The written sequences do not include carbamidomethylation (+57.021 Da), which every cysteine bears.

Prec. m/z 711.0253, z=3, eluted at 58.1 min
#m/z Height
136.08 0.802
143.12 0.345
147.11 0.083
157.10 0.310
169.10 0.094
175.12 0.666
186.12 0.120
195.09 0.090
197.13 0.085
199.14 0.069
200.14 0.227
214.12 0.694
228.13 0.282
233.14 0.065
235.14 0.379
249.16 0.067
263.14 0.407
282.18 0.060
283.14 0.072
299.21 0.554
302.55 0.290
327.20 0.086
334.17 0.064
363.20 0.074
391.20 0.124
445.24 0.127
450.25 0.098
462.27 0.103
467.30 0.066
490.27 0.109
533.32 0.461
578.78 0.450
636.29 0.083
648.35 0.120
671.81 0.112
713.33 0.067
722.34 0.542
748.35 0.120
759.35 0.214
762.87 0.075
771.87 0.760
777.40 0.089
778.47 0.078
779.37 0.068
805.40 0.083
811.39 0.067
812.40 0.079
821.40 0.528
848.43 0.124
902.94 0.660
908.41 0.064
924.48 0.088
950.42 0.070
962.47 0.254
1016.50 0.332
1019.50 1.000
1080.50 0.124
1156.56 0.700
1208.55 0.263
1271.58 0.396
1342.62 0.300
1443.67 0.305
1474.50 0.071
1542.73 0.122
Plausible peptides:
  VGGIYVVTADHGNAEDMVKR	near certain, 99%
PTMs: none
Molecular formula: C91H147N27O30S
Mass error: +0.6 ppm
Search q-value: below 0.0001
Source protein: 2,3-bisphosphoglycerate-independent phosphoglycerate mutase (KK1_036212, A0A151RIP9)
Protein positions: 414-433
Order taken from the database: M17-K19
Fragment matches: 175.12 y1 +R, 533.32 y4 +MVK, 648.35 y5 +D, 777.40 y6 +E, 848.43 y7 +A, 962.47 y8 +N, 1019.50 y9 +G, 1156.56 y10 +H, 578.78 y10^2, 1271.58 y11 +D, 636.29 y11^2, 1342.62 y12 +A, 671.81 y12^2, 1443.67 y13 +T, 722.34 y13^2, 1542.73 y14 +V, 771.87 y14^2, 821.40 y15^2 +V, 902.94 y16^2 +Y, 1016.50 y19^2 +GGI, 157.10 b2 +VG, 214.12 b3 +G, 327.20 b4 +I, 490.27 b5 +Y, 713.33 y13-H2O^2, 762.87 y14-H2O^2, 812.40 y15-H2O^2, 186.12 a3, 299.21 a4, 462.27 a5, 195.09 internal-HG, 199.14 internal-VV, 228.13 internal-GGI, 235.14 internal-YV-CO, 263.14 internal-YV, 334.17 internal-GIY, 391.20 internal-GGIY, 136.08 Y immonium

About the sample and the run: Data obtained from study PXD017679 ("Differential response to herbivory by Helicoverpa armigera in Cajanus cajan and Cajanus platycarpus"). Organism: Cajanus cajan. Conditions of this sample: material: leaf. Enzyme: trypsin. The experiment used Q Exactive HF as its mass spectrometer.